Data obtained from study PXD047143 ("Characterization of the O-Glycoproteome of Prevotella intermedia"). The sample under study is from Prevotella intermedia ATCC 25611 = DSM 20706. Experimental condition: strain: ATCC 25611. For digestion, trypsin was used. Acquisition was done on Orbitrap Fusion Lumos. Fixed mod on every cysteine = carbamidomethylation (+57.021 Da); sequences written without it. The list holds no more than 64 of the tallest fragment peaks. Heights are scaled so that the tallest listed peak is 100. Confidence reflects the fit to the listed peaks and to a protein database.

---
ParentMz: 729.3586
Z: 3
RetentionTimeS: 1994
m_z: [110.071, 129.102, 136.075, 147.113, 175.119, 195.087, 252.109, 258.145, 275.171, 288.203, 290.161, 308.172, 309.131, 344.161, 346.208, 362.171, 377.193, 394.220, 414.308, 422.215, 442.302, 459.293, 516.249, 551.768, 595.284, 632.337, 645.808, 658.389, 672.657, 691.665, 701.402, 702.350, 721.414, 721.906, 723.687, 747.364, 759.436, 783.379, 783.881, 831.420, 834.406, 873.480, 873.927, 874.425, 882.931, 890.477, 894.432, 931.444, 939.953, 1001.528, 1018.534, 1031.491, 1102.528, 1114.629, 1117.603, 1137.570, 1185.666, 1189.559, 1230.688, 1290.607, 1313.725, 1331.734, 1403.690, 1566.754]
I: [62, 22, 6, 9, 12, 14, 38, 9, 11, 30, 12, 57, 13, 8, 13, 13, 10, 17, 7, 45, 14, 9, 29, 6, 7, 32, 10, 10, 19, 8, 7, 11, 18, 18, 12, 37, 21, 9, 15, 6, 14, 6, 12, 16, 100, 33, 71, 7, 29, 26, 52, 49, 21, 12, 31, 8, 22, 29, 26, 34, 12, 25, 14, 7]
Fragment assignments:
  110.071 imm H
  136.075 imm Y
  175.119 y1
  195.087 int(GH)
  252.109 int(HN)
  288.203 y2
  290.161 b3-H2O
  308.172 b3
  309.131 int(GHN)
  344.161 int(PTY-H2O)
  362.171 int(PTY)
  394.220 a4
  422.215 b4
  516.249 y8++
  551.768 y9++
  595.284 y10++
  632.337 y5
  645.808 y11++
  672.657 y17+++
  691.665 y18+++
  702.350 y12++
  723.687 p-NH3+++
  747.364 y6
  783.379 b7
  783.881 y13++
  834.406 y14++
  873.927 y15-H2O++
  874.425 y15-NH3++
  882.931 y15++
  894.432 y7
  931.444 y16-NH3++
  939.953 y16++
  1031.491 y8
  1102.528 y9
  1137.570 b11-H2O
  1189.559 y10
  1290.607 y11
  1403.690 y12
  1566.754 y13
Sequences that fit:
1) LGHNPTYLTSAHFDTNEIR - 0.99
Mods: none; Theoretical neutral mass: 2185.0552 Da; Precursor mass error: -0.6 ppm; Cleavages seen: 16 of 18; Measured neutral mass: 2185.054 Da; Order not fixed by the main ion series: T15-E17